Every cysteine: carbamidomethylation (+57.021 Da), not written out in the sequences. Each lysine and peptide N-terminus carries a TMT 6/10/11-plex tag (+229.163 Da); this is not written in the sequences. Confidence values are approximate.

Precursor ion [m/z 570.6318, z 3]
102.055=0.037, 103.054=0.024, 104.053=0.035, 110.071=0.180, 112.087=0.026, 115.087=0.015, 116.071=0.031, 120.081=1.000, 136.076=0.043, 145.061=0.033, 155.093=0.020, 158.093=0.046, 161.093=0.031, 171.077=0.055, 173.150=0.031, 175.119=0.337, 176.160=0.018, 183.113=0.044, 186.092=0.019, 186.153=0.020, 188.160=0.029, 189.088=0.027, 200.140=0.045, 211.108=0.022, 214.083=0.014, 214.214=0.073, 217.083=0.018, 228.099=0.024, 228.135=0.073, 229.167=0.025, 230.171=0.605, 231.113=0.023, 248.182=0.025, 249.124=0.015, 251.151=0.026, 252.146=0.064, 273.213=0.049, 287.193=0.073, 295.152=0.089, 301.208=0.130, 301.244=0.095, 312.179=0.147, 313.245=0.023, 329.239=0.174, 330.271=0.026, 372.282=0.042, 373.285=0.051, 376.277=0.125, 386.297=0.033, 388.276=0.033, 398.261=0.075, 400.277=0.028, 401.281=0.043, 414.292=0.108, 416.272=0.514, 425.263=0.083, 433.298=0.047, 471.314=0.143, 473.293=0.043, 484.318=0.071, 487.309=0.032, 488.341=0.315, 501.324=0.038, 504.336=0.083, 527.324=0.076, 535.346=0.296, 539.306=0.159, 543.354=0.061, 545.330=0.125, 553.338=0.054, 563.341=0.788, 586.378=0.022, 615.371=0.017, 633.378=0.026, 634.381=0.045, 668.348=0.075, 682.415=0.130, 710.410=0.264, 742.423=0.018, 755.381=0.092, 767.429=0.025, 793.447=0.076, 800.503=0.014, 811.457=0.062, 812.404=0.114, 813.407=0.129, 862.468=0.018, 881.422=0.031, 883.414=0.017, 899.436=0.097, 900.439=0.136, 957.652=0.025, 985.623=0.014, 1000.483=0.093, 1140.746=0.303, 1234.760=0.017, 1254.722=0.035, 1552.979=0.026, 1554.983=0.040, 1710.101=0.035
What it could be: {"VSFFTSGSENLHR": "99%"}
Mods: only the fixed ones
Molecular formula: C73[13C]4H117N20[15N]O23
Theoretical neutral mass: 1708.8736 Da
Mass error: -0.0 ppm
Share of listed intensity explained: 66%
Cleavages seen: 12 of 12
Organism: Homo sapiens
Observed mass: 1708.874 Da
Annotated peaks: 175.119 -> y1, 312.179 -> y2, 425.263 -> y3, 539.306 -> y4, 668.348 -> y5, 755.381 -> y6, 812.404 -> y7, 899.436 -> y8, 1000.483 -> y9, 329.239 -> b1, 416.272 -> b2, 563.341 -> b3, 710.410 -> b4, 811.457 -> b5, 158.093 -> y1-NH3, 295.152 -> y2-NH3, 881.422 -> y8-H2O, 398.261 -> b2-H2O, 545.330 -> b3-H2O, 793.447 -> b5-H2O, 301.244 -> a1, 388.276 -> a2, 535.346 -> a3, 682.415 -> a4, 145.061 -> internal SG, 161.093 -> internal TS-CO, 171.077 -> internal TS-H2O, 189.088 -> internal TS, 200.140 -> internal NL-CO, 217.083 -> internal SE, 228.135 -> internal NL, 231.113 -> internal FT-H2O, 249.124 -> internal FT, 251.151 -> internal LH, 102.055 -> imm. E, 110.071 -> imm. H, 112.087 -> imm. R-NH3, 120.081 -> imm. F, 230.171 -> tag ion

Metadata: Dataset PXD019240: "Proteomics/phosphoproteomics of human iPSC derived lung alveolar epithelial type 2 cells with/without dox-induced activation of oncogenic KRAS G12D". Sample from Homo sapiens. Recorded for this sample: strain: iPSC line with NKX2-1 GFP and SFTPC tdTomato reporters; material: iPSC-derived alveolar epithelial type 2 cells; genotype: doxycycline-inducible KRAS G12D in AAVS1; extract: whole proteome; tmt mix: doxycycline vs vehicle. The digestion used trypsin. Acquisition instrument: Q Exactive HF-X. Processing: isotope clusters collapsed and converted to charge 1; other peaks left as measured.